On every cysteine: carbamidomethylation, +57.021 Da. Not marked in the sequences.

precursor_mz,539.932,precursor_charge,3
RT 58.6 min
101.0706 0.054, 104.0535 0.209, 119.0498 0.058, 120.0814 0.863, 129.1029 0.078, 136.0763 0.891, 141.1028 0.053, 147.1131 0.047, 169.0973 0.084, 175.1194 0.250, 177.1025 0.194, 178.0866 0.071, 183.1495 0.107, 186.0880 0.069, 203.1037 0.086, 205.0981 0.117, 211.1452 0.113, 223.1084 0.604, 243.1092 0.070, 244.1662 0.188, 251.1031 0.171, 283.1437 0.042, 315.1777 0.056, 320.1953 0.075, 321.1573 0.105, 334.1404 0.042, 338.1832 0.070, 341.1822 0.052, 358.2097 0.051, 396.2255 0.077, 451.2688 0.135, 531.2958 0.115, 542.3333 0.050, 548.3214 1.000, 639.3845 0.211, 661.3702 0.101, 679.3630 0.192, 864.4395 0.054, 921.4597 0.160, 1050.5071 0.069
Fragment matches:
175.1194 → y(1)
338.1832 → y(2)
451.2688 → y(3)
548.3214 → y(4)
679.3630 → y(5)
864.4395 → y(7)
921.4597 → y(8)
1050.5071 → y(9)
251.1031 → b(2)
321.1573 → y(2)-NH3
531.2958 → y(4)-NH3
223.1084 → a(2)
177.1025 → int(GF-CO)
183.1495 → int(PL-CO)
186.0880 → int(GQ)
205.0981 → int(GF)
211.1452 → int(PL)
243.1092 → int(GGQ)
334.1404 → int(GFE)
101.0706 → Q immonium
104.0535 → M immonium
120.0814 → F immonium
136.0763 → Y immonium
Assignment: SYIGFEGGQMPLYR (confidence 99%)
Modifications: none; Share of listed intensity explained: 80%; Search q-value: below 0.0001

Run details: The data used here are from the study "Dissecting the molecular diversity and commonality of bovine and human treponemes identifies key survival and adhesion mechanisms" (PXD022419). Sample details: material: cell pellet. The peptides come from proteins digested with trypsin. MS instrument: Q Exactive.